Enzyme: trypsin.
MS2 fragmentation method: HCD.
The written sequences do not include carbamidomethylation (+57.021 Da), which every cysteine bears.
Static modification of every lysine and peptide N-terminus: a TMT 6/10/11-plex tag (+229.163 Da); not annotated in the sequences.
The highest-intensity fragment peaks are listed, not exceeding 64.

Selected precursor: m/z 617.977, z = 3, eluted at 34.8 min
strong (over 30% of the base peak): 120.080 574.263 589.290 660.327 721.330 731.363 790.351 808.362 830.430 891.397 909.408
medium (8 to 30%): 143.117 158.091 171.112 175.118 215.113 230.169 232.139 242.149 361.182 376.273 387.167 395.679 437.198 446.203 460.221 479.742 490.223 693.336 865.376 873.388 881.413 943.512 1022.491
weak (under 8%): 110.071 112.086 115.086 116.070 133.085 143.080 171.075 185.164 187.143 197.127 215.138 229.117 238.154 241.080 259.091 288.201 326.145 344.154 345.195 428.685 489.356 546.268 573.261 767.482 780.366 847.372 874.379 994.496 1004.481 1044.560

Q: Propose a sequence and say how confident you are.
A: DDNFSTIVAAVEEGR (very high)

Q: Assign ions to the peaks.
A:
175.118: y1 +R
232.139: y2 +G
361.182: y3 +E
490.223: y4 +E
589.290: y5 +V
660.327: y6 +A
731.363: y7 +A
830.430: y8 +V
943.512: y9 +I
1044.560: y10 +T
345.195: b1 +D
460.221: b2 +D
574.263: b3 +N
721.330: b4 +F
808.362: b5 +S
909.408: b6 +T
1022.491: b7 +I
158.091: y1-NH3
215.113: y2-NH3
344.154: y3-NH3
790.351: b5-H2O
891.397: b6-H2O
1004.481: b7-H2O
546.268: a3
693.336: a4
780.366: a5
881.413: a6
994.496: a7
115.086: internal AA-CO
143.080: internal AA
143.117: internal VA-CO
171.112: internal VA
187.143: internal TI-CO
197.127: internal TI-H2O
215.138: internal TI
229.117: internal VE
241.080: internal EE-H2O
242.149: internal VAA
259.091: internal EE
112.086: imm R-NH3
120.080: imm F
230.169: intact tag

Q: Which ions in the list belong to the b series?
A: b1, b2, b3, b4, b5, b6 and b7.

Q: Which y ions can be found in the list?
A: y1, y2, y3, y4, y5, y6, y7, y8, y9 and y10.

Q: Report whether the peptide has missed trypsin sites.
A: It has none.

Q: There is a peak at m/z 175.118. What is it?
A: The ion observed at m/z 175.118 is y1. It represents the last residue (R), charge 1+.